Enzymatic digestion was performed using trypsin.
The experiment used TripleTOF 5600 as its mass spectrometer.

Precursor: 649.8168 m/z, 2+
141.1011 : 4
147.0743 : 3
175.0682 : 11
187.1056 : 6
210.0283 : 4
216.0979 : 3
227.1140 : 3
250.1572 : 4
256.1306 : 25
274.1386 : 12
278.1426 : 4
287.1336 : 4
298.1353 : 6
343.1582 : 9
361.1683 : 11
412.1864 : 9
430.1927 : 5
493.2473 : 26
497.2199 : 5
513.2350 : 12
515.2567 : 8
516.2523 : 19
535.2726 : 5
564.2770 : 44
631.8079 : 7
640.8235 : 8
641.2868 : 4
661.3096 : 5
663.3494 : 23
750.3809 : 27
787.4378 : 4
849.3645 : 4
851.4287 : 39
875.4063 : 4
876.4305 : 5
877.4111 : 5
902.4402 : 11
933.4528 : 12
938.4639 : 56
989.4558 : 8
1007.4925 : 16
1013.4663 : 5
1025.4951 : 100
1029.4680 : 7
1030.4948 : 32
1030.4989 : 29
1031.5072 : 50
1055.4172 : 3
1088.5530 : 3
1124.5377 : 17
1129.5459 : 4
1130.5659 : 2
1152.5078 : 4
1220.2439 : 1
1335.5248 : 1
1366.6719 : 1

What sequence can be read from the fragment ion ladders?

Precursor (2+) at m/z 649.8168: neutral mass 1297.619 Da.

y ladder (C-terminus first), start = water + proton (19.018):
y? 493.2473: +474.2295 = unidentified residues
y? 564.2770: +71.0297 = A
y? 663.3494: +99.0724 = V
y? 750.3809: +87.0315 = S
y? 851.4287: +101.0478 = T
y? 938.4639: +87.0352 = S
y? 1025.4951: +87.0312 = S
From the end of the y ladder to the whole peptide (MH+): 273.13 = a gap consistent with C(+57.02) + L/I, or S + W

b series read N-terminus first; origin at a proton (1.007):
b2 175.0682: +174.0609 = maybe S + S
b3 274.1386: +99.0704 = V
b4 361.1683: +87.0297 = S
b? 1152.5078: +791.3395 = unidentified residues
From the last b ion up to MH+ less water: 128.11 = K

Across the two ladders, b 1152.5078 to the complement of y 493.2473: 346.12 = a gap consistent with C(+57.02) + W

The steps fix (174.0609 Da)VSSTSVA(346.12 Da)K, where a mass stands for residues that they leave open.

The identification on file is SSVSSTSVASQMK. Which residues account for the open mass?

174.0609 = SS (calculated 174.064)
346.12 = SQM (calculated 346.131)
Total: 1297.618 Da calculated, 1297.619 Da from the precursor.

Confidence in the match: very strong
Annotation:
| m/z | ion |
|---|---|
| 147.07 | a2 |
| 175.07 | b2 |
| 187.11 | int(SV) |
| 216.10 | int(SQ) |
| 256.13 | b3-H2O |
| 274.14 | b3 |
| 287.13 | int(ASQ) |
| 343.16 | b4-H2O |
| 361.17 | b4 |
| 430.19 | b5-H2O |
| 493.25 | y4 |
| 564.28 | y5 |
| 640.82 | precursor-H2O 2+ |
| 663.35 | y6 |
| 750.38 | y7 |
| 851.43 | y8 |
| 875.41 | b10-H2O |
| 938.46 | y9 |
| 1007.49 | y10-H2O |
| 1025.50 | y10 |
| 1152.51 | b12 |